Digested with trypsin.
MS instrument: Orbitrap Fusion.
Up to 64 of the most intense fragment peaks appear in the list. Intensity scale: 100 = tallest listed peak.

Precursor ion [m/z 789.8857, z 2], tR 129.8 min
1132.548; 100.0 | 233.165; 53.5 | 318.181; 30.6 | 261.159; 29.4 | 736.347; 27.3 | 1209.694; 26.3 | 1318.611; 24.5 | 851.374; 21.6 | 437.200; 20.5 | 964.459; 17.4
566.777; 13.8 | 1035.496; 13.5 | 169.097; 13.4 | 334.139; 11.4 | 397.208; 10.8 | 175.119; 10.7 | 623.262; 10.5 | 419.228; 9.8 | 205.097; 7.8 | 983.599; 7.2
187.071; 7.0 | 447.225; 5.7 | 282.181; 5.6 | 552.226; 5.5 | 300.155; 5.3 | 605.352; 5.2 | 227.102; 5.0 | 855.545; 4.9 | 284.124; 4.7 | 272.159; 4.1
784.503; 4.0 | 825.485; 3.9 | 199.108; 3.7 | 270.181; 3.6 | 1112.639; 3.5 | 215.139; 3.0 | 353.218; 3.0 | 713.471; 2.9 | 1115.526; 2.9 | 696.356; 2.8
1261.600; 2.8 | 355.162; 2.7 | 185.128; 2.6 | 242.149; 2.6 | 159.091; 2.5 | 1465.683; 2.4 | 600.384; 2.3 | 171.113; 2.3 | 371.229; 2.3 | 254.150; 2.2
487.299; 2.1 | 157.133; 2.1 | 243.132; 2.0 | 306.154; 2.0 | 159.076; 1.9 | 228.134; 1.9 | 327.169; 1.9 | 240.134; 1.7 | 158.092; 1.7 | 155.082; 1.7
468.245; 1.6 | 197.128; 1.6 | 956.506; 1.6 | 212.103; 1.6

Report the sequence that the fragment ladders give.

A neutral mass of 1577.757 Da follows from the precursor at m/z 789.8857 with charge 2+.

The y ions, taken from the C-terminus, build up from water plus a proton (19.018):
y1 175.119: +156.101 = R
y3 437.200: +262.081 = a mass that would fit D + F, or D + M(+15.99), or M + M
y4 552.226: +115.026 = D
y5 623.262: +71.036 = A
y6 736.347: +113.085 = L/I
y7 851.374: +115.027 = D
y8 964.459: +113.085 = L/I
y9 1035.496: +71.037 = A
y10 1132.548: +97.052 = P
y11 1261.600: +129.052 = E
y12 1318.611: +57.011 = G
y13 1465.683: +147.072 = F
MH+ minus the last y ion: 113.08 = L/I

The b series is read from the N-terminus and starts from a proton (1.007):
b2 261.159: +260.152 = a mass that would fit F + L/I
b3 318.181: +57.022 = G
b4 447.225: +129.044 = E
b 956.506: +509.281 = a gap of unknown composition

From these steps alone: LFGEPALDLAD(262.081 Da)R. L = Leu or Ile.

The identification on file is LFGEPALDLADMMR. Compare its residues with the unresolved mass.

262.081 = MM (calculated 262.081)
The whole peptide comes to 1577.758 Da, against 1577.757 measured.

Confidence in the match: 0.99
Labelled peaks:
175.119	y1
437.200	y3
552.226	y4
623.262	y5
736.347	y6
851.374	y7
964.459	y8
1035.496	y9
1132.548	y10
566.777	y10++
1261.600	y11
1318.611	y12
1465.683	y13
261.159	b2
318.181	b3
447.225	b4
956.506	b9
158.092	y1-NH3
1115.526	y10-NH3
233.165	a2
419.228	a4
157.133	int. AL-CO
159.076	int. GE-CO
169.097	int. PA
185.128	int. AL
187.071	int. GE
199.108	int. EP-CO
205.097	int. FG
227.102	int. EP
282.181	int. PAL
284.124	int. GEP
300.155	int. ALD
334.139	int. FGE
355.162	int. GEPA
397.208	int. PALD
Apparently also in the isolation window: VGLTPEGAAALIAAGLR, 2+, precursor 790.46. Ions: b3 270.181, b4 371.229, y5 487.299, y6 600.384, y7 713.471, y8 784.503, y9 855.545, y11 983.599, y12 1112.639, y13 1209.694